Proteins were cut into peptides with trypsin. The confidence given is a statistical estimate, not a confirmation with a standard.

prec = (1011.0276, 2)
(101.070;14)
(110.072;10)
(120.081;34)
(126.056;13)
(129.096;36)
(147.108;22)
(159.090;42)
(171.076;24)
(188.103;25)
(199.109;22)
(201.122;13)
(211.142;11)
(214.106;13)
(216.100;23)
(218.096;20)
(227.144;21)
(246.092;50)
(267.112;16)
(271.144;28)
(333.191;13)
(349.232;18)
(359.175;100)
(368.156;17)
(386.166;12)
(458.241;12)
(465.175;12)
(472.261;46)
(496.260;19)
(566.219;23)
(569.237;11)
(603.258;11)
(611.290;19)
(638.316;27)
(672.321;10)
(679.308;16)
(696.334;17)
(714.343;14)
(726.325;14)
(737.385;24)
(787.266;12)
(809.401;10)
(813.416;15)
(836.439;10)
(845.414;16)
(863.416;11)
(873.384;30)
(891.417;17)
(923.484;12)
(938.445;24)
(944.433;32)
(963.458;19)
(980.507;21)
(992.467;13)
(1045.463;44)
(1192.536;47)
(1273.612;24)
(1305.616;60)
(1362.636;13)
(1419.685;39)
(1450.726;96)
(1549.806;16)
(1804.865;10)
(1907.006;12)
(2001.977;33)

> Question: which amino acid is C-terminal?
That is lysine (K).

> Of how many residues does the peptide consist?
19 residues.

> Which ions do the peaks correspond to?
| m/z | ion |
|---|---|
| 638.32 | y(6) |
| 737.39 | y(7) |
| 923.48 | y(9) |
| 980.51 | y(10) |
| 1450.73 | y(14) |
| 1549.81 | y(15) |
| 1907.01 | y(18) |
| 246.09 | b(2) |
| 359.18 | b(3) |
| 472.26 | b(4) |
| 218.10 | a(2) |

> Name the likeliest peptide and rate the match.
{"NMIIVPEMIGSVVGVYN(deam)GK": "very likely, 85%"}

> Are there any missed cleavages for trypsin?
Missed sites: 0.

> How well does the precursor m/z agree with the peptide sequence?
Taking 1011.0259 as the calculated m/z, the error equals +1.6 ppm.

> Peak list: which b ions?
b2, b3 and b4.

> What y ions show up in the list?
y6, y7, y9, y10, y14, y15 and y18.